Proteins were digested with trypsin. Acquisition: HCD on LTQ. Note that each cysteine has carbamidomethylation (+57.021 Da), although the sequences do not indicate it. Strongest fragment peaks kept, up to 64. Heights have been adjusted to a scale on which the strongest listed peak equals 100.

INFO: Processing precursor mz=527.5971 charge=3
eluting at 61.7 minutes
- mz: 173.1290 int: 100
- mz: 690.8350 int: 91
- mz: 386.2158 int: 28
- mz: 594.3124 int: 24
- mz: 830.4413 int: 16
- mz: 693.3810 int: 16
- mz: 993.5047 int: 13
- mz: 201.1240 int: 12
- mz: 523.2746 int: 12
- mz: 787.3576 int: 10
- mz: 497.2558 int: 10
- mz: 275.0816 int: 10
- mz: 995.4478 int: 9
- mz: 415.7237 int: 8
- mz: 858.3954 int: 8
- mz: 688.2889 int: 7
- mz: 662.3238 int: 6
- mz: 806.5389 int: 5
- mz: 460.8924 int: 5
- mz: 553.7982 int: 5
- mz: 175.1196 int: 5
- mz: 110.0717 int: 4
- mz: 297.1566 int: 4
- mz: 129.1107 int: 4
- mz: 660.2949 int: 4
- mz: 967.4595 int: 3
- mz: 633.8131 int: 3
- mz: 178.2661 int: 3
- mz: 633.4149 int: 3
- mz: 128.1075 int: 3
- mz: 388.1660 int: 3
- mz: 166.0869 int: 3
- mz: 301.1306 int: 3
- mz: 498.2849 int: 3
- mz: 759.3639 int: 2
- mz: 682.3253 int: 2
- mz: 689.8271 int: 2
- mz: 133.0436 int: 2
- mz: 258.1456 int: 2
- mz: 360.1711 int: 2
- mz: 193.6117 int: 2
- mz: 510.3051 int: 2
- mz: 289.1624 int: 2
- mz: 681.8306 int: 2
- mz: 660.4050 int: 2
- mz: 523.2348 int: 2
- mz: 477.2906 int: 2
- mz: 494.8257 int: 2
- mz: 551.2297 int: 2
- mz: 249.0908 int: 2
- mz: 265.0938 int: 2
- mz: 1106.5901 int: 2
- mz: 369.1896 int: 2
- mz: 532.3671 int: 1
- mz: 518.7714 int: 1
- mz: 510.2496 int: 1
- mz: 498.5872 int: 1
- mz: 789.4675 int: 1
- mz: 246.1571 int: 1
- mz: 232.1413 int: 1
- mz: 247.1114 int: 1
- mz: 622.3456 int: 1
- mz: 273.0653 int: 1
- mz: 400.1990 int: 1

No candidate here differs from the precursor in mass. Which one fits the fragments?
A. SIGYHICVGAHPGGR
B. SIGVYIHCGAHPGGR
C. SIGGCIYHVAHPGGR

Candidate C: SIGGCIYHVAHPGGR.

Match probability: 99%
Fragment annotation:
Imm-H	110.07
Imm-C(cam)	133.04
a2	173.13
y1	175.12
y4^2	193.61
b2	201.12
y2	232.14
b3	258.15
GGC internal	275.08
y3	289.16
b4-H2O	297.16
YH internal	301.13
y4-NH3	369.19
y4	386.22
IGGC internal	388.17
YHV internal	400.20
y8^2	415.72
y13^3	460.89
y9^2	497.26
y14^3	498.59
y5	523.27
y10^2	553.80
y6	594.31
y11^2	633.81
y12^2	662.32
y13-NH3^2	682.33
y13^2	690.84
y7	693.38
y8	830.44
y9	993.50
y10	1106.59